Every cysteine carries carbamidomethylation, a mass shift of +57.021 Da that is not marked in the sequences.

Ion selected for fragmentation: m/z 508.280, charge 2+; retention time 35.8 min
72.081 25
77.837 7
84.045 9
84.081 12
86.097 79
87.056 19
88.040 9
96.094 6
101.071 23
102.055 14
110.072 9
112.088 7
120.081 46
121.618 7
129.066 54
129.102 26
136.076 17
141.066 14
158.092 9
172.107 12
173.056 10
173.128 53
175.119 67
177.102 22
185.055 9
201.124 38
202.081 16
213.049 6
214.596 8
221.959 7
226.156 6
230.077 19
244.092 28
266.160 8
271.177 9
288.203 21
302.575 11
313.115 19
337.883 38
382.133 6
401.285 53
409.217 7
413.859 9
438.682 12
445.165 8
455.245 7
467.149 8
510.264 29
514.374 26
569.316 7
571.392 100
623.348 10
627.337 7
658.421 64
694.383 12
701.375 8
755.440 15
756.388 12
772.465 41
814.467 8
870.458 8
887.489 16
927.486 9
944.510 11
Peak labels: 175.119: y1 +R; 288.203: y2 +L; 401.285: y3 +L; 514.374: y4 +L; 571.392: y5 +G; 658.421: y6 +S; 772.465: y7 +N; 887.489: y8 +D; 944.510: y9 +G; 129.066: b2 +AG; 244.092: b3 +D; 445.165: b5 +NS; 158.092: y1-NH3; 271.177: y2-NH3; 755.440: y7-NH3; 870.458: y8-NH3; 927.486: y9-NH3; 101.071: a2; 173.056: internal GD; 202.081: internal NS; 230.077: internal DN; 86.097: immonium L/I; 87.056: immonium N; 88.040: immonium D; 112.088: immonium R-NH3
Interpretation: AGDNSGLLLR (0.99)
Monoisotopic mass: 1014.5458 Da | Matched intensity: 56% | Backbone bonds with an ion: 9 of 9 | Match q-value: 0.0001 | Source protein: Elongation factor Tu (ASPBRDRAFT_122169, A0A1L9UQ07) | Taxon: Aspergillus brasiliensis | Measured neutral mass: 1014.545 Da | Residues the ladder does not order: none

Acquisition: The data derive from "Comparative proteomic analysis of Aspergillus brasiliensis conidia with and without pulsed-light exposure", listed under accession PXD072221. The biological material was derived from Aspergillus brasiliensis CBS 101740. Digestion enzyme: trypsin. What were the spectra measured on? Q Exactive HF.